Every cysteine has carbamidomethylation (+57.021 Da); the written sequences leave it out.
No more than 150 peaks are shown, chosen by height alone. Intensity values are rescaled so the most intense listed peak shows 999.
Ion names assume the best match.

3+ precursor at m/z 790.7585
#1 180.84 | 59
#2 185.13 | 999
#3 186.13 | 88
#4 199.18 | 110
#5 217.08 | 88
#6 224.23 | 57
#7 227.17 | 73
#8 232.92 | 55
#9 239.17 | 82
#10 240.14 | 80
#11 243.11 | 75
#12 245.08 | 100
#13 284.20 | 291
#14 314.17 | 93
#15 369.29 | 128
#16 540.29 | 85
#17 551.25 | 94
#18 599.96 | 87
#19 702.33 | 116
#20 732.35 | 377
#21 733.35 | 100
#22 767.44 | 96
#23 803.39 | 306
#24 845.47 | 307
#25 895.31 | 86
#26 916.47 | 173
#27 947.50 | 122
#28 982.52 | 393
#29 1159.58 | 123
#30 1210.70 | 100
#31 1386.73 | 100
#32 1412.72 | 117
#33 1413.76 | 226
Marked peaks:
mz,ion
845.47,y7
982.52,y8
185.13,b2
284.20,b3
186.13,b2 isotope
Possible peptides:
  IAVSEEEKFEIIHNLQETLK - 60%
Measured neutral mass: 2369.254 Da

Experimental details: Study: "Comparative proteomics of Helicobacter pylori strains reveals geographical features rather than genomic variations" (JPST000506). The sample: organism: Helicobacter pylori. Peptides were produced with trypsin as the protease.